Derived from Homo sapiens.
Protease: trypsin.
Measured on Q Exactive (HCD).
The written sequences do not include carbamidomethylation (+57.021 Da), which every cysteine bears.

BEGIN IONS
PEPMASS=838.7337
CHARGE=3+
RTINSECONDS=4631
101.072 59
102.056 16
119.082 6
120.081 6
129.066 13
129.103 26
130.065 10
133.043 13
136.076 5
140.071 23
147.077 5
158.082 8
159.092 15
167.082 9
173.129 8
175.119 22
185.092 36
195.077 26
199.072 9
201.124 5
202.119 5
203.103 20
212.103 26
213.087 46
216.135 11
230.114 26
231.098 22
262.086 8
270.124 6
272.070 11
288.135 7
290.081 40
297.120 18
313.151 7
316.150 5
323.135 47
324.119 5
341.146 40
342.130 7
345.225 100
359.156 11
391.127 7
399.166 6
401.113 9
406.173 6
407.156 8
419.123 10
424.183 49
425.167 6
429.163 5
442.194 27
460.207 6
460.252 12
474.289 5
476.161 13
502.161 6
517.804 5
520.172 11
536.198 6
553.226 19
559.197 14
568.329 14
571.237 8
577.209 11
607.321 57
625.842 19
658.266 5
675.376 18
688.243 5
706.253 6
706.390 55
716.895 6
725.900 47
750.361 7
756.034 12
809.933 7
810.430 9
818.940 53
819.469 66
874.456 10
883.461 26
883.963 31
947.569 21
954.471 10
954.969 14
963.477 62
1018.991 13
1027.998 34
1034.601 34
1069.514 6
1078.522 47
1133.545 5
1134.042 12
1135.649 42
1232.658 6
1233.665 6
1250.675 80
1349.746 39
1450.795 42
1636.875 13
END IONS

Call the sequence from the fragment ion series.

In neutral form, the 3+ precursor at m/z 838.7337 has a mass of 2513.179 Da.

Here is the y series, read from the C-terminus and starting from water plus a proton (19.018):
y1 175.119: +156.101 = R
y3 345.225: +170.106 = a gap consistent with A + V, or G + L/I
y4 460.252: +115.027 = D
y5 607.321: +147.069 = F
y6 706.390: +99.069 = V
y7 819.469: +113.079 = L/I
y8 947.569: +128.100 = K
y9 1034.601: +87.032 = S
y10 1135.649: +101.048 = T
y11 1250.675: +115.026 = D
y12 1349.746: +99.071 = V
y13 1450.795: +101.049 = T
y14 1636.875: +186.080 = W
From: last y ion; to: whole peptide (MH+); difference: 877.31 = a stretch that the mass alone does not identify

b series, read from the N-terminus, starting from a proton (1.007):
b2 231.098: +230.091 = a gap consistent with E + T, or M + V
b3 359.156: +128.058 = Q
b4 460.207: +101.051 = T

Between the cleavages of b 460.207 and y 1636.875, by the precursor mass: 418.11 = a stretch that the mass alone does not identify

What the steps support is [230.091 Da]QT[418.11 Da]WTVDTSKLVFD[170.106 Da]R; they leave the rest open. L is written for L/I.

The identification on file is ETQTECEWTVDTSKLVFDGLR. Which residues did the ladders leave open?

230.091 = ET (calculated 230.090)
418.11 = EC[Carbamidomethyl]E (calculated 418.116)
170.106 = GL (calculated 170.106)
Total: 2513.174 Da calculated, 2513.179 Da from the precursor.

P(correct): 99%
Assigned peaks:
101.072	imm Q
102.056	a1
120.081	imm F
133.043	imm C(cam)
159.092	imm W
173.129	int. TV-CO
175.119	y1
201.124	int. TV
202.119	int. TQ-CO
203.103	a2
212.103	int. TQ-H2O
213.087	b2-H2O
216.135	int. SK
230.114	int. TQ
231.098	b2
262.086	int. EC-CO
270.124	int. WT-H2O
272.070	int. EC-H2O
288.135	int. WT
290.081	int. EC
316.150	int. TVD
341.146	b3-H2O
342.130	b3-NH3
345.225	y3
359.156	b3
391.127	int. TEC
401.113	int. ECE-H2O
419.123	int. ECE
442.194	b4-H2O
460.207	b4
460.252	y4
474.289	y8++
476.161	int. CEW
517.804	y9++
520.172	int. TECE
568.329	y10++
571.237	b5-H2O
577.209	int. CEWT
607.321	y5
625.842	y11++
675.376	y12++
706.390	y6
716.895	y13-H2O++
725.900	y13++
809.933	y14-H2O++
810.430	y14-NH3++
818.940	y14++
819.469	y7
874.456	y15-H2O++
883.461	y15++
883.963	y15++ 13C
947.569	y8
954.471	y16-H2O++
954.969	y16-NH3++
963.477	y16++
1018.991	y17-H2O++
1027.998	y17++
1034.601	y9
1069.514	y18-H2O++
1078.522	y18++
1133.545	y19-H2O++
1134.042	y19-NH3++
1135.649	y10
1232.658	y11-H2O
1233.665	y11-H2O 13C
1250.675	y11
1349.746	y12
1450.795	y13
1636.875	y14